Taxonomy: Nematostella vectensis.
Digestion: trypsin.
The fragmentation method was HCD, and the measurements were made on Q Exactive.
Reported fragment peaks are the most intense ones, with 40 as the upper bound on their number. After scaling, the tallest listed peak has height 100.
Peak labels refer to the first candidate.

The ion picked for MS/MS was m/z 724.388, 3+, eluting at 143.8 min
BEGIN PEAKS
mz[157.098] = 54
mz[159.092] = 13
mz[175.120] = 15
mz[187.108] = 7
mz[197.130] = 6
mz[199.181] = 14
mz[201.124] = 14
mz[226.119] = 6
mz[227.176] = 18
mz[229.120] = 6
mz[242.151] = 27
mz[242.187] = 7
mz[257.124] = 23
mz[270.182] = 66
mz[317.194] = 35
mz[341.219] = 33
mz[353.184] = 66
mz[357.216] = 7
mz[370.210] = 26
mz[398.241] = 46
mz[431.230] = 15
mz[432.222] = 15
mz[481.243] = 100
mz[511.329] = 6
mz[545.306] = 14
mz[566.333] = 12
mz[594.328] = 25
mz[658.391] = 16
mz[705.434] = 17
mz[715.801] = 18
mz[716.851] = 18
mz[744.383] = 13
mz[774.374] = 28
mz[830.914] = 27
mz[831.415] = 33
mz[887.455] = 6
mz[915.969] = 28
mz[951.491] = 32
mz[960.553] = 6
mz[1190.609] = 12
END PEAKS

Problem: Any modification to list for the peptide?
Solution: Yes, the following: carbamylation on the N-terminus.

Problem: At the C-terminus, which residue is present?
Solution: R, that is, arginine.

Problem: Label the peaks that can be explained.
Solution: b1 (157.098); y1 (175.120); internal LL-CO (199.181); internal LD-CO (201.124); internal LL (227.176); internal LD (229.120); internal IAG (242.151); a2 (242.187); b2 (270.182); y3 (317.194); b3 (341.219); b4 (398.241); y4 (432.222); b5 (511.329); y5 (545.306); y6 (658.391); y13²⁺ (716.851); y14²⁺ (774.374); y15²⁺ (830.914); y15²⁺+i (831.415); y16²⁺ (887.455); y17²⁺ (915.969); y18²⁺ (951.491); y9 (960.553); y11 (1190.609)

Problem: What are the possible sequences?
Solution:
1. (carb)-LIAGLLDNQDDSSKLLDAAR | 90%